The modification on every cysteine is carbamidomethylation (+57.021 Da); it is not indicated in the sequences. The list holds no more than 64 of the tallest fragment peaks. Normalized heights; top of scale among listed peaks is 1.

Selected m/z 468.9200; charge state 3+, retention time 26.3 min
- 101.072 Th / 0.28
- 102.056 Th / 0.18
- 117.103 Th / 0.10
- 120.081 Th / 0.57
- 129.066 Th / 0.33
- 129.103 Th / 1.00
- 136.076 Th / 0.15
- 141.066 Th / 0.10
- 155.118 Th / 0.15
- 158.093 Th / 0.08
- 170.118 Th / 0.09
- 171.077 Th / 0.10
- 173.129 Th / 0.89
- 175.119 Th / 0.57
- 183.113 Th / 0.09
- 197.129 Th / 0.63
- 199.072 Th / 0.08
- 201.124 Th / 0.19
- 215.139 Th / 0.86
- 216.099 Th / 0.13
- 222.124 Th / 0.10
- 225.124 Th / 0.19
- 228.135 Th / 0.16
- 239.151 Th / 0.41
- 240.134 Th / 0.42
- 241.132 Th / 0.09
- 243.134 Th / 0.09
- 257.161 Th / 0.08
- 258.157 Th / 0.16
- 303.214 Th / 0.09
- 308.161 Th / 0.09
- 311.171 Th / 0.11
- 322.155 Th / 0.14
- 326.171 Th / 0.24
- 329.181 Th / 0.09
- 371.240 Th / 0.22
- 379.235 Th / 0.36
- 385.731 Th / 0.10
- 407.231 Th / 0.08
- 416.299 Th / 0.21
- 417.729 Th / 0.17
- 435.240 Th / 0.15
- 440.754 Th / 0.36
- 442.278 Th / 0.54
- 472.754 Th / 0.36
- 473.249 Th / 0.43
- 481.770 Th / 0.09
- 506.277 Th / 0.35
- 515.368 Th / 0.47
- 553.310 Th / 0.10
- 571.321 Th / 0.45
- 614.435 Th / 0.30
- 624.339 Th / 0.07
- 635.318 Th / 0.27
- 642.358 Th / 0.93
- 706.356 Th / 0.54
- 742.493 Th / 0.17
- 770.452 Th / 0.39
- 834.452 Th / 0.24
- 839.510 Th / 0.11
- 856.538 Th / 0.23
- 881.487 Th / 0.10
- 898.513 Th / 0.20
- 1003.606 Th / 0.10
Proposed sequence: ELTVQKAEALM(ox)R
Confidence: 99%
Modifications: oxidation on M11 | Chemical formula: C59H105N17O20S | Calculated mass: 1403.7443 Da | Precursor error: -4.3 ppm | Bonds covered: 8 of 11 | Neutral mass: 1403.738 Da
Fragment ions:
m/z 101.072: immonium Q
m/z 102.056: a1
m/z 158.093: y1-NH3
m/z 175.119: y1
m/z 215.139: a2
m/z 225.124: b2-H2O
m/z 243.134: b2
m/z 258.157: y2-CH4SO
m/z 311.171: TVQ-H2O internal
m/z 322.155: y2
m/z 326.171: b3-H2O
m/z 329.181: TVQ internal
m/z 371.240: y3-CH4SO
m/z 385.731: y7-CH4SO++
m/z 417.729: y7++
m/z 435.240: y3
m/z 442.278: y4-CH4SO
m/z 472.754: y8-H2O++
m/z 473.249: y8-NH3++
m/z 506.277: y4
m/z 571.321: y5-CH4SO
m/z 635.318: y5
m/z 642.358: y6-CH4SO
m/z 706.356: y6
m/z 770.452: y7-CH4SO
m/z 834.452: y7
m/z 898.513: y8-CH4SO

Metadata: In terms of species, the sample is from Homo sapiens. Experimental condition: strain: primary human umbilical vein endothelial cells (HUVEC); material: cells; extract: nuclear protein fraction; treatment: untreated control; method: Q Exactive, data-dependent label-free. Digest: trypsin. Fragmentation method: HCD.